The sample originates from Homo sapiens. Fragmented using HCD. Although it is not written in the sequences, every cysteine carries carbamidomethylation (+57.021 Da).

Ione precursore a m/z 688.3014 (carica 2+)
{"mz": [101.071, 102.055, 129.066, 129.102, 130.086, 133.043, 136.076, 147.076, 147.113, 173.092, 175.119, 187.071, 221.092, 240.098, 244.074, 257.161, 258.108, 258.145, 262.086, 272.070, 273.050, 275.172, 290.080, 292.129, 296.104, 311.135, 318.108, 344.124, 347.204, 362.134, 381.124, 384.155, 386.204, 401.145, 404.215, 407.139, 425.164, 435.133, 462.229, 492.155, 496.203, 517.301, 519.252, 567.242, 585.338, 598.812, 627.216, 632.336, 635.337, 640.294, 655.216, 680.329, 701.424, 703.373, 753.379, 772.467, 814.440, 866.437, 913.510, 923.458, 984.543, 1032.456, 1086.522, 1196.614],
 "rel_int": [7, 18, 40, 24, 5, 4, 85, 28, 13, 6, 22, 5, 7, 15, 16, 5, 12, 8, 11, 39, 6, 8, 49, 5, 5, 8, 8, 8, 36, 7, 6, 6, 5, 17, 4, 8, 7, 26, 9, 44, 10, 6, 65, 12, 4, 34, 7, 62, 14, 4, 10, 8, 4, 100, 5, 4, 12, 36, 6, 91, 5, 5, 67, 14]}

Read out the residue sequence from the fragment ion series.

Neutral precursor mass: 1374.588 Da, from m/z 688.3014 at charge 2+.

y ladder from the C-terminus, baseline water + proton = 19.018:
y1 175.119: +156.101 = R
y3 347.204: +172.085 = tentatively A + T, order unknown
y4 462.229: +115.025 = D
y5 519.252: +57.023 = G
y6 632.336: +113.084 = L/I
y7 703.373: +71.037 = A
y8 866.437: +163.064 = Y
y9 923.458: +57.021 = G
y10 1086.522: +163.064 = Y
Last y ion to MH+: 289.07 = tentatively C(+57.02) + E, order unknown

From these steps alone: <289.07>YGYALGD<172.085>R. Leu and Ile weigh the same, so both are written L.

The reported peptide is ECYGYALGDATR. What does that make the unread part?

EC(cam) weighs 289.073, for the gap of 289.07.
AT weighs 172.085, for the gap of 172.085.
Total: 1374.587 Da calculated, 1374.588 Da from the precursor.

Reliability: high, 99%
Fragment assignments:
703.373 y7
923.458 y9
136.076 imm(Y)
1086.522 y10
519.252 y5
632.336 y6
290.080 b2
492.155 b4-18
272.070 b2-18
347.204 y3
866.437 y8
435.133 b3-18
175.119 y1
102.055 a1
262.086 a2
655.216 b5-18
462.229 y4
221.092 internal YG
173.092 internal AT
381.124 internal CYG
384.155 internal YGY
292.129 internal GYA
187.071 internal DA
133.043 imm(C(cam))